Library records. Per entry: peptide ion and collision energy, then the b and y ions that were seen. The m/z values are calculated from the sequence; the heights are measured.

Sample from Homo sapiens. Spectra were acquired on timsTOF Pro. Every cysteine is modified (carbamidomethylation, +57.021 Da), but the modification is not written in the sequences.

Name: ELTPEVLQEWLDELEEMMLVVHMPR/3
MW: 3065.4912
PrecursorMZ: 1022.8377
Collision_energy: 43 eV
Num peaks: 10
540.271 66 y4
639.340 54 y5
669.345 41 b6
686.333 53 y11 2+
738.408 63 y6
851.492 33 y7
1079.012 69 y17 2+
1143.042 100 y18 2+
1313.639 91 y21 2+
1362.166 29 y22 2+

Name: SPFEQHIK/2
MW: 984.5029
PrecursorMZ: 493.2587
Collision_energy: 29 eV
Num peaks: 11
260.197 32 y2
332.160 25 b3
397.256 42 y3
461.203 33 b4
525.314 33 y4
589.262 26 b5
654.357 100 y5
726.321 37 b6
801.425 42 y6
839.405 12 b7
898.478 14 y7

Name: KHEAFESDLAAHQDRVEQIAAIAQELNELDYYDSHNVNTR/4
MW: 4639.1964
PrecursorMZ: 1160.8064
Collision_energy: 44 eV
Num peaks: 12
390.210 65 y3
395.204 64 b3
553.255 38 y9 2+
603.321 71 y5
742.352 55 b6
813.363 100 y13 2+
942.439 42 y8
944.411 30 b8
1105.502 34 y9
1230.617 30 b22 2+
1268.565 72 y10
1383.592 40 y11